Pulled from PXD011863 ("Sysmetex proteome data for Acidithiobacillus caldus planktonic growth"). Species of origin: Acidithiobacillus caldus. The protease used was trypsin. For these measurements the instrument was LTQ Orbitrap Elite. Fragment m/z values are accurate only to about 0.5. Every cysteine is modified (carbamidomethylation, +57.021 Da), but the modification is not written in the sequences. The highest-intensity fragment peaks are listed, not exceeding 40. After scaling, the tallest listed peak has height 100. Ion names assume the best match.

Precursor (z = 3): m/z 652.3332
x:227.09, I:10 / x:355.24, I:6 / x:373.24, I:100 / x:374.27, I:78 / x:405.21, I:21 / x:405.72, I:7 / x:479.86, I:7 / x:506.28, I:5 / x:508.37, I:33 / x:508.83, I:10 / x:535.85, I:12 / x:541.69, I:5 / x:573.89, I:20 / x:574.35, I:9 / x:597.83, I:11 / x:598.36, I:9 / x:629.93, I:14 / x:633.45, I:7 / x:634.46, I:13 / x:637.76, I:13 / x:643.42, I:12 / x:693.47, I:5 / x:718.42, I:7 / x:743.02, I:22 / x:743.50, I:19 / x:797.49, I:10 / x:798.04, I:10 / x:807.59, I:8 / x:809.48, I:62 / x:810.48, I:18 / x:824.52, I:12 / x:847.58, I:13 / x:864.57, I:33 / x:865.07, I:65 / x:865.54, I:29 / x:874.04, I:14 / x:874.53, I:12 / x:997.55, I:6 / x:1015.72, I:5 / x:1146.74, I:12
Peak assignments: y7 809.48; y7^2 405.21; y12^2 597.83; y15^2 +LGA 718.42; y17^2 +VI 824.52; y18^2 +V 874.04; b11^2 479.86; b12 +G 1015.72; b12^2 508.37; b13 +M 1146.74; b13^2 573.89; b16^2 +PAA 693.47; y18-18^2 865.07; b8-18 743.50; y7 13C 810.48
Sequences that fit:
  AHVVILGAGT[Dehydrated]GGMPAAYEMK 35%
Observed mass: 1953.978 Da